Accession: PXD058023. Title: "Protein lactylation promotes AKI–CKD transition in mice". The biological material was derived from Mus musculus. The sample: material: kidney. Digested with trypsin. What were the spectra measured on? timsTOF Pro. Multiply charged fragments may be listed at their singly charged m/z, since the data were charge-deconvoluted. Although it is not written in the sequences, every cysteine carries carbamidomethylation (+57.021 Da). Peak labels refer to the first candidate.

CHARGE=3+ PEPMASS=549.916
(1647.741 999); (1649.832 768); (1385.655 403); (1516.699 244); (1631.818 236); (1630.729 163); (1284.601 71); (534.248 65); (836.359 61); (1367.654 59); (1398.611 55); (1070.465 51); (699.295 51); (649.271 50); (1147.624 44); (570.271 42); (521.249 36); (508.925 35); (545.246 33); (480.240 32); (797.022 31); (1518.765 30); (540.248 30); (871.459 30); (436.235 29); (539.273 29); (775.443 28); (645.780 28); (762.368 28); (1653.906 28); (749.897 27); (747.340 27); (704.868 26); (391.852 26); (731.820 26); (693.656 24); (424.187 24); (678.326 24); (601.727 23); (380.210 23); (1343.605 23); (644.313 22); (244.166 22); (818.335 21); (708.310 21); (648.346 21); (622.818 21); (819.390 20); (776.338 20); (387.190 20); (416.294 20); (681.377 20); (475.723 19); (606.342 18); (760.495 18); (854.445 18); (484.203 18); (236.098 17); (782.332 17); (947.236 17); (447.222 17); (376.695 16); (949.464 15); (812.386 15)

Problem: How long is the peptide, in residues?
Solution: Number of residues: 12.

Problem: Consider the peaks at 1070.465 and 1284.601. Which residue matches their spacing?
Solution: Gap 214.136: lysine (K) with hydroxyisobutyrylation, residue mass 214.132.

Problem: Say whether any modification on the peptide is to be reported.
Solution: Yes (hydroxyisobutyrylation on K4).

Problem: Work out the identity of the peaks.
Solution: 424.187 = y3-NH3; 570.271 = y4; 699.295 = y5; 812.386 = y6; 818.335 = b6-H2O; 836.359 = b6; 1070.465 = y8; 1284.601 = y9; 1367.654 = y10-H2O; 1385.655 = y10; 1516.699 = y11; 1647.741 = parent

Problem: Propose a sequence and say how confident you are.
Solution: MMTK[+86.0368]EELEEEHR (strong, 85%)